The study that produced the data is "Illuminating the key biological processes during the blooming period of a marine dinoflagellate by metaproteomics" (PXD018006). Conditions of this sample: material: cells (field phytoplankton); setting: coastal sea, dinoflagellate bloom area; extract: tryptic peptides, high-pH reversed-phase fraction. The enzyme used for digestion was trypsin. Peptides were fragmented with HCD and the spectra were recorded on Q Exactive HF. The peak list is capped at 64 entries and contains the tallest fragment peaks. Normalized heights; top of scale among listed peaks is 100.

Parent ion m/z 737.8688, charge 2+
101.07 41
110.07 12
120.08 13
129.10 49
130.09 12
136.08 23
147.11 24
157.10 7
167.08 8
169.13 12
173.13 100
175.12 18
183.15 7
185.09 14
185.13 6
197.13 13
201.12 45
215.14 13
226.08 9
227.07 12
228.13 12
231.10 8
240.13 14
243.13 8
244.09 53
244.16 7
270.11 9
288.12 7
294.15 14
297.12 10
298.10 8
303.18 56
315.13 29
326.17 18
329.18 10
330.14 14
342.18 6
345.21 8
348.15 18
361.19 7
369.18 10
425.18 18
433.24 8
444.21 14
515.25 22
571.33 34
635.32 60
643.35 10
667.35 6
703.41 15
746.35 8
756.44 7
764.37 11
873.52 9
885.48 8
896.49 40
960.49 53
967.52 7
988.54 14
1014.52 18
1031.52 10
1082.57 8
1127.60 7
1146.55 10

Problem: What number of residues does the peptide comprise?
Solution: It contains 13 residues.

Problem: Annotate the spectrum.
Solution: 147.11 = y1 | 294.15 = y2 | 425.18 = y3 | 635.32 = y5 | 764.37 = y6 | 960.49 = y8 | 1031.52 = y9 | 1146.55 = y10 | 201.12 = b2 | 329.18 = b3 | 444.21 = b4 | 515.25 = b5 | 129.10 = y1-H2O | 130.09 = y1-NH3 | 361.19 = y3-CH4SO | 571.33 = y5-CH4SO | 746.35 = y6-H2O | 896.49 = y8-CH4SO | 967.52 = y9-CH4SO | 173.13 = a2 | 315.13 = internal-QDA | 326.17 = internal-PVE | 342.18 = internal-PIM | 667.35 = internal-PVEPIM | 101.07 = imm(Q)

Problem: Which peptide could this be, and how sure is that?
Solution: TVQDAPVEPIMM(ox)K
Probability: 95%

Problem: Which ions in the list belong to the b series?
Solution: b2, b3, b4 and b5.

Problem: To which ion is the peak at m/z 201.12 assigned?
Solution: You are looking at b2 at m/z 201.12, which corresponds to the first 2 residues (TV), charge 1+.

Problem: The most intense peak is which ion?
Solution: m/z 173.13 represents a2, namely the first 2 residues (TV), charge 1+, minus CO.

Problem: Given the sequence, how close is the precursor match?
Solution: Computed m/z 737.8676, giving +1.6 ppm error.